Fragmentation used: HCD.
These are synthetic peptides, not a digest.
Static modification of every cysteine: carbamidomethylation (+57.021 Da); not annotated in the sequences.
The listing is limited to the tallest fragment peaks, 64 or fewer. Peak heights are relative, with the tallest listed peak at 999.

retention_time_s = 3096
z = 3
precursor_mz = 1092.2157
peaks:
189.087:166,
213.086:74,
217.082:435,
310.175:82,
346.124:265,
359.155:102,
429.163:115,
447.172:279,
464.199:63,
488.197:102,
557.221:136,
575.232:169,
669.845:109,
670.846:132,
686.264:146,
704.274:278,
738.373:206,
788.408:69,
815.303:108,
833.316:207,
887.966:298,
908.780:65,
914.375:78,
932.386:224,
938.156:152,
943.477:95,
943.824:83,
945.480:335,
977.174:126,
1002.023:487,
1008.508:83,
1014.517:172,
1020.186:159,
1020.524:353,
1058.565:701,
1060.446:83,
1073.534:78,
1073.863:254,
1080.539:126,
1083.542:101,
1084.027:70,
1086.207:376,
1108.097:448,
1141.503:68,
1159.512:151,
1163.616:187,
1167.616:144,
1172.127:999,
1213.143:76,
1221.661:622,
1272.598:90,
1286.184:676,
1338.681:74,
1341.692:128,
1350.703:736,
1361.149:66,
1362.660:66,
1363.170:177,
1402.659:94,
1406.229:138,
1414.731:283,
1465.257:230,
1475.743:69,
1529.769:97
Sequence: SEETQEEVQVLLDSLVHGNPKYQNQVYK [high, 99%]
Mods: none; Precursor error: +3.0 ppm; Explained intensity: 85%; Bond coverage: 16 of 27; Observed mass: 3273.625 Da; Order not fixed by the main ion series: S1-E2, S14-V16, G18-N19, P20-V26, Y27-K28
Ions assigned:
  310.175 y2
  1167.616 y9
  1338.681 y11
  669.845 y11^2+
  1475.743 y12
  738.373 y12^2+
  887.966 y15^2+
  945.480 y16^2+
  1002.023 y17^2+
  1058.565 y18^2+
  1108.097 y19^2+
  1172.127 y20^2+
  1221.661 y21^2+
  1286.184 y22^2+
  1350.703 y23^2+
  1414.731 y24^2+
  1465.257 y25^2+
  977.174 y25^3+
  1529.769 y26^2+
  1020.186 y26^3+
  217.082 b2
  346.124 b3
  447.172 b4
  575.232 b5
  704.274 b6
  833.316 b7
  932.386 b8
  1060.446 b9
  1159.512 b10
  1272.598 b11
  1163.616 y20-NH3^2+
  1213.143 y21-NH3^2+
  1341.692 y23-H2O^2+
  1406.229 y24-NH3^2+
  429.163 b4-H2O
  557.221 b5-H2O
  686.264 b6-H2O
  815.303 b7-H2O
  914.375 b8-H2O
  1141.503 b10-H2O
  1361.149 b24-NH3^2+
  189.087 a2
  1086.207 precursor-H2O^3+
  359.155 internal ETQ
  488.197 internal EETQ
  1020.524 y26^3+ M+1